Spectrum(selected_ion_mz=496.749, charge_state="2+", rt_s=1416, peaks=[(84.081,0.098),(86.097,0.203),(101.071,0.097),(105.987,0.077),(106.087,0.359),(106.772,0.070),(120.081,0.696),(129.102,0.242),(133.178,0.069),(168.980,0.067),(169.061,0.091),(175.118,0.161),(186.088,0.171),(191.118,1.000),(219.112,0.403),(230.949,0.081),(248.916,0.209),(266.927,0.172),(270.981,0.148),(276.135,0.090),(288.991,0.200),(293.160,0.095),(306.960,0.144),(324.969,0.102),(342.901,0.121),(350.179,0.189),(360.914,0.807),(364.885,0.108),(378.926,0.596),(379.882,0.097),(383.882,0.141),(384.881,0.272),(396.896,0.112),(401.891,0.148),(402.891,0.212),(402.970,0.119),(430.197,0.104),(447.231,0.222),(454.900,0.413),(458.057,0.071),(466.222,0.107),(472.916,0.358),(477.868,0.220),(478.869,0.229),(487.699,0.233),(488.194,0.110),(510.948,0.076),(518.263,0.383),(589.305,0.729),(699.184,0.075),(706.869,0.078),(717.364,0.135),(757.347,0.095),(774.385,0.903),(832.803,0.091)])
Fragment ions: y1 +R = 175.118, y4 +NSA = 447.231, y5 +A = 518.263, y6 +A = 589.305, y7 +Q = 717.364, y8 +G = 774.385, b2 +AF = 219.112, b3 +G = 276.135, y7-H2O++ = 350.179, a2 = 191.118, int(GQ) = 186.088, immonium Q = 101.071, immonium F = 120.081
Assignment: AFGQAANSAR
Probability: 99%
PTMs: none
Intensity explained: 41%
Backbone bonds with an ion: 6 of 9
Taxon: Bacillus atrophaeus

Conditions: Source species: Bacillus atrophaeus ATCC 9372. The sample: strain: ATCC 9372; material: spores; extract: SDS-PAGE single band, trypsin digest. Digest: trypsin. The spectra were recorded on Q Exactive HF.